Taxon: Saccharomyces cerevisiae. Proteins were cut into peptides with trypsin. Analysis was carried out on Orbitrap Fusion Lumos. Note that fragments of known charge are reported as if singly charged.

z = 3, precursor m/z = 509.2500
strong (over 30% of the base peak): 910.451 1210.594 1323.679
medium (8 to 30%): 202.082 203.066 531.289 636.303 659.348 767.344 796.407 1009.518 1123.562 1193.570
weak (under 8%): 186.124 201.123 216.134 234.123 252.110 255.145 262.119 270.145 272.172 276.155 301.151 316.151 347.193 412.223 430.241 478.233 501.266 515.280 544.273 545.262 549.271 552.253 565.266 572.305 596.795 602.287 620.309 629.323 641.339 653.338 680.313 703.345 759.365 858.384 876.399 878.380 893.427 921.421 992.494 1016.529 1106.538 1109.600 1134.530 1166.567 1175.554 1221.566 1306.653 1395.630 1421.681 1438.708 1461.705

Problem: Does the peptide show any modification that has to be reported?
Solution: The answer is no.

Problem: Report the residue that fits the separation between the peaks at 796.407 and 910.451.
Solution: Taking the difference yields 114.044, in agreement with asparagine (N), residue mass 114.043.

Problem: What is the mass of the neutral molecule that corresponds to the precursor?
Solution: 1524.728 Da. Working: subtract the proton mass 1.00728 from the m/z, then multiply by 3.

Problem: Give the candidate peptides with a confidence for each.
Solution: SDISNVNHQTGTPR
Certainty: 99%

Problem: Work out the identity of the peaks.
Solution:
- int(IS), 201.123
- int(SN), 202.082
- b2+, 203.066
- int(NH), 252.110
- y2-NH3+, 255.145
- y2+, 272.172
- int(SNV), 301.151
- b3+, 316.151
- y4+, 430.241
- y5+, 531.289
- y11-H2O++, 596.795
- y6-H2O+, 641.339
- y12-H2O++, 653.338
- y6+, 659.348
- y7+, 796.407
- y8-NH3+, 893.427
- y8+, 910.451
- y9-NH3+, 992.494
- y9+, 1009.518
- y10-NH3+, 1106.538
- y10+, 1123.562
- y11-NH3+, 1193.570
- y11+, 1210.594
- y12-NH3+, 1306.653
- y12+, 1323.679
- y13-NH3+, 1421.681
- y13+, 1438.708